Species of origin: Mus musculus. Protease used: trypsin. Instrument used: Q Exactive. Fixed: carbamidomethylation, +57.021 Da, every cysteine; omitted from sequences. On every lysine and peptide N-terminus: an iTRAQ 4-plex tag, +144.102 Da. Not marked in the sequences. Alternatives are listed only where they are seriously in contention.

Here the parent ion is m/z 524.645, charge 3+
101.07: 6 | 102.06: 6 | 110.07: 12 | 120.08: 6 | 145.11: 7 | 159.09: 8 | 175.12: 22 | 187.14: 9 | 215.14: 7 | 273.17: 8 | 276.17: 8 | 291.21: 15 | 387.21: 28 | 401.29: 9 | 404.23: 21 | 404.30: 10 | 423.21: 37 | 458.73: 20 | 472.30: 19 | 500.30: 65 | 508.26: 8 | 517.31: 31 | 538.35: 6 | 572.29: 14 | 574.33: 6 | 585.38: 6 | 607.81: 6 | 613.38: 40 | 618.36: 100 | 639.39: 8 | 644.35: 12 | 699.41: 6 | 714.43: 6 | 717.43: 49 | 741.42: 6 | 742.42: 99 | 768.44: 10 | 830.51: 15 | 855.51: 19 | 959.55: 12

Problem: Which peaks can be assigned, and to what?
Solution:
101.07 → imm Q
102.06 → imm E
145.11 → whole tag
175.12 → y1
187.14 → int TL-CO
215.14 → int TL
273.17 → b1
276.17 → y2
387.21 → b2
404.23 → y3
472.30 → a3
500.30 → b3
517.31 → y4
585.38 → a4
613.38 → b4
618.36 → y5
699.41 → y6-H2O
714.43 → a5
717.43 → y6
742.42 → b5
830.51 → y7
855.51 → b6
959.55 → y8

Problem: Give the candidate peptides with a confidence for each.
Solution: QNLLEIVTLQTR
Chance of being right: 99%

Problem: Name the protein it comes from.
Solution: Coiled-coil domain-containing protein 40 (Ccdc40, Q8BI79), residues 1110 to 1121.

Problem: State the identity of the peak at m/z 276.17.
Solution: The peak at m/z 276.17 is the ion y2, which here means the last 2 residues (TR), charge 1+.